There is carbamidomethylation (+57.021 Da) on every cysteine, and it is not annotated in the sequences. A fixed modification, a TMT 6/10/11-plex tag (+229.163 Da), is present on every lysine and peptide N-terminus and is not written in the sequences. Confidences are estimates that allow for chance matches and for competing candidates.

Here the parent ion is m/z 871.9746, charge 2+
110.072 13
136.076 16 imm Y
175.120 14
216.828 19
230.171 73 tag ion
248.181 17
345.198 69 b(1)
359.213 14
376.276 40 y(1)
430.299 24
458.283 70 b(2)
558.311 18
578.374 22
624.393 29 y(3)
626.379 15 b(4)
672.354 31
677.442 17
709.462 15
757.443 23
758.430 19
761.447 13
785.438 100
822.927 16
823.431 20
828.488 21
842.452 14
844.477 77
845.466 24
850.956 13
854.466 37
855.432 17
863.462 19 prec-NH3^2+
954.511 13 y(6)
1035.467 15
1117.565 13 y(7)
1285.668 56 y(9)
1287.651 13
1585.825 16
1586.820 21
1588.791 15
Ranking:
1. DIPAYSQDTFK, 99%
Chemical formula: C74[13C]8H125N15[15N]2O24
Calculated mass: 1741.9292 Da
Backbone bonds with an ion: 6 of 10
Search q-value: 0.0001
Precursor neutral mass: 1741.935 Da
Residues the ladder does not order: P3-A4, S6-D8, T9-F10

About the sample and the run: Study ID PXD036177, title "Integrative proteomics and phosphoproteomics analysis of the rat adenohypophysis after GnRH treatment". The material is from Rattus norvegicus. The sample: material: adenohypophysis; multiplexed conditions: negative control and GnRH (gonadorelin) treated. Cleaved with trypsin. Instrument: Q Exactive HF (fragmentation by HCD).